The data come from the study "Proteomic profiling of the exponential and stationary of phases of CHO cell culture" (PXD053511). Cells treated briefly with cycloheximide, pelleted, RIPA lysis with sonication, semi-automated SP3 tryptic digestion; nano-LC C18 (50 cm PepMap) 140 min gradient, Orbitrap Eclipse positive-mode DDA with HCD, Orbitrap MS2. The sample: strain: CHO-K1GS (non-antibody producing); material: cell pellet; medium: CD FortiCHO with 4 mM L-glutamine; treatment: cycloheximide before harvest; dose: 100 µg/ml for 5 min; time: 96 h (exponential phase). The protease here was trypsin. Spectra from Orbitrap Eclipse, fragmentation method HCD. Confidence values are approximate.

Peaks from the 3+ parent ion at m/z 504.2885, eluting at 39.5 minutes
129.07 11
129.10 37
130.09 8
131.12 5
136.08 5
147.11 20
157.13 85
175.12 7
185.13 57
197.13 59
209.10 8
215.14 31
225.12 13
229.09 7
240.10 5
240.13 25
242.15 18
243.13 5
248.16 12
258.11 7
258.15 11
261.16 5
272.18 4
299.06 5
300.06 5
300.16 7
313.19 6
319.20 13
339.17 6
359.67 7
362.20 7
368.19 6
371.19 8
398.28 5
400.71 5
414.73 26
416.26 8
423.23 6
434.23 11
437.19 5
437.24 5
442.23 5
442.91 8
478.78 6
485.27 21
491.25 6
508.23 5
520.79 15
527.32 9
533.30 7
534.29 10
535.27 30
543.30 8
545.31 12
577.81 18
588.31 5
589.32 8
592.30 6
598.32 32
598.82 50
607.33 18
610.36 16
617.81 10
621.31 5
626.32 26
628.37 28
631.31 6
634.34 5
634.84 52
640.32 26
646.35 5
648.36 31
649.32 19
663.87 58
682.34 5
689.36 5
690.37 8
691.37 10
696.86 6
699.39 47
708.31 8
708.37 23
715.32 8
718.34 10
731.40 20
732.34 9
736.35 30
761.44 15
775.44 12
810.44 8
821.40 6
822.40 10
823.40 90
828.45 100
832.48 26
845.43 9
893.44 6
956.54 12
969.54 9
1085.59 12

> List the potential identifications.
#1 LALQEKPPTGSLEK: 99%

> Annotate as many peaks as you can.
828.45 -> y8; 157.13 -> a2; 663.87 -> y12^2; 185.13 -> b2; 598.82 -> y11-NH3^2; 699.39 -> y13^2; 129.10 -> y1-H2O; 598.32 -> y11-H2O^2; 414.73 -> y8^2; 147.11 -> y1; 731.40 -> y7; 607.33 -> y11^2; 956.54 -> y9; 1085.59 -> y10; 258.15 -> y2-H2O; 534.29 -> y10-H2O^2; 810.44 -> y8-H2O; 130.09 -> y1-NH3; 442.91 -> y12^3; 543.30 -> y10^2; 371.19 -> int. LQE; 533.30 -> y5; 478.78 -> y9^2; 313.19 -> int. ALQ; 634.34 -> y6; 442.23 -> int. ALQE
Another precursor seems to contribute: KGVLETFSGTETNK (3+), giving 261.16 -> y2; 362.20 -> y3; 398.28 -> b4; 491.25 -> y4; 527.32 -> b5; 592.30 -> y5; 628.37 -> b6; 649.32 -> y6; 736.35 -> y7; 775.44 -> b7